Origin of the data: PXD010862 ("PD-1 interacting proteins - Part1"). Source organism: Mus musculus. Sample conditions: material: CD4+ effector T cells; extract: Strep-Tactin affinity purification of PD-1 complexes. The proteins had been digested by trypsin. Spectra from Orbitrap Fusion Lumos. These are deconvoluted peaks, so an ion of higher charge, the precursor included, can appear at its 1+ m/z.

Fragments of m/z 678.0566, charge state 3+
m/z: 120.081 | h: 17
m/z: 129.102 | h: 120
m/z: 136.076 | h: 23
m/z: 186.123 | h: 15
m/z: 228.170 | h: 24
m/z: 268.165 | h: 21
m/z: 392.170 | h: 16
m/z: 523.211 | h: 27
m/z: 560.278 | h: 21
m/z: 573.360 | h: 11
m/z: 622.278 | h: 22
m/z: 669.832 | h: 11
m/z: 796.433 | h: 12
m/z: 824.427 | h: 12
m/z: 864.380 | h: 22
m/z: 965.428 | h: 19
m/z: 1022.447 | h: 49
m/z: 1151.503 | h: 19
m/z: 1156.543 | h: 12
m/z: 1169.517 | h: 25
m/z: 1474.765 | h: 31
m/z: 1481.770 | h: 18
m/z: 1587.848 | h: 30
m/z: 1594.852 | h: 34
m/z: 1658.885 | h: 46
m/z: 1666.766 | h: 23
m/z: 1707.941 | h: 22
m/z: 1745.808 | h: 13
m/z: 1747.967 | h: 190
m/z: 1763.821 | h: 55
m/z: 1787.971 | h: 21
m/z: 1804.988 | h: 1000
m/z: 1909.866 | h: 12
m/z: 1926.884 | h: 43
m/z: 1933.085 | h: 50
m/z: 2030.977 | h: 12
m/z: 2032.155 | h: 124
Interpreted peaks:
mz,ion
573.360,y5
1481.770,y12
1594.852,y13 +L
1707.941,y14 +L
1804.988,y15 +P
1933.085,y16 +K
228.170,b2 +VK
129.102,y1-H2O
1787.971,y15-NH3
2032.155,precursor
Putative peptide: VKPLLNSIRH(cam)EDELLAK (25%); or VKPLLNSIRHE(cam)DELLAK (10%)
The doubt is over which residue is modified.